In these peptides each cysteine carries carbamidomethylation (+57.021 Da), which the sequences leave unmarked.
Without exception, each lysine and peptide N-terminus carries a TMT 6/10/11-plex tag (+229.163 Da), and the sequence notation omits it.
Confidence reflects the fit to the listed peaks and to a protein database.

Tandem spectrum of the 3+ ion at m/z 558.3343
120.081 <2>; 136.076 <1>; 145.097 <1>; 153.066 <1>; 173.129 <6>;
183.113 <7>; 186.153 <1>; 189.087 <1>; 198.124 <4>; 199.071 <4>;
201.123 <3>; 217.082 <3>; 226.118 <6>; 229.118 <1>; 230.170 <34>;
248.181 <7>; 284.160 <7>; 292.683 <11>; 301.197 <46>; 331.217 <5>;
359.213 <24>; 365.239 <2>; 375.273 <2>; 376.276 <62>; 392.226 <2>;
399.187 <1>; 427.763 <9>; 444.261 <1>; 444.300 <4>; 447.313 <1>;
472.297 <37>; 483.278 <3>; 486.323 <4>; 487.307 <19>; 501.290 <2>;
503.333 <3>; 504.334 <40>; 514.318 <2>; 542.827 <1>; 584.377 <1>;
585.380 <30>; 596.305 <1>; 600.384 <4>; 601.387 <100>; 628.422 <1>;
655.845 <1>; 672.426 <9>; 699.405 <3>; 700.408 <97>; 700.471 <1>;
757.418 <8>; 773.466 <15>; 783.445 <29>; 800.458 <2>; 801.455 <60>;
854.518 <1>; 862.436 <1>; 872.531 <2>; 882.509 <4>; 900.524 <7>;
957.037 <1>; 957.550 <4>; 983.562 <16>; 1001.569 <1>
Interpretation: ELLDTVTAPQK
Posterior probability: 0.99
Could also be: none in contention
Modified residues: only the fixed ones; Precursor mass error: -0.1 ppm; Explained intensity: 87%; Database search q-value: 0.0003; Precursor neutral mass: 1671.981 Da; Residues the ladder does not order: none
Peak identities:
376.276 → y1+ +K
504.334 → y2+ +Q
601.387 → y3+ +P
301.197 → y3++
672.426 → y4+ +A
773.466 → y5+ +T
359.213 → b1+ +E
472.297 → b2+ +L
585.380 → b3+ +L
700.408 → b4+ +D
801.455 → b5+ +T
900.524 → b6+ +V
1001.569 → b7+ +T
486.323 → y2-H2O+
292.683 → y3-NH3++
783.445 → b5-H2O+
882.509 → b6-H2O+
983.562 → b7-H2O+
331.217 → a1+
444.300 → a2+
872.531 → a6+
173.129 → int. TV-CO
183.113 → int. TV-H2O
189.087 → int. DT-CO
198.124 → int. PQ-CO
199.071 → int. DT-H2O
201.123 → int. TV
217.082 → int. DT
226.118 → int. PQ
229.118 → int. LD
230.170 → whole tag

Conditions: The sample was sourced from Homo sapiens. Conditions of this sample: material: lung tissue; clinical group: never-smoker lung adenocarcinoma without EGFR or ALK alteration; extract: tryptic peptides, high-pH reversed-phase fraction, global proteome; fraction: 20. Digest: trypsin. Instrument = Q Exactive; fragmentation = HCD.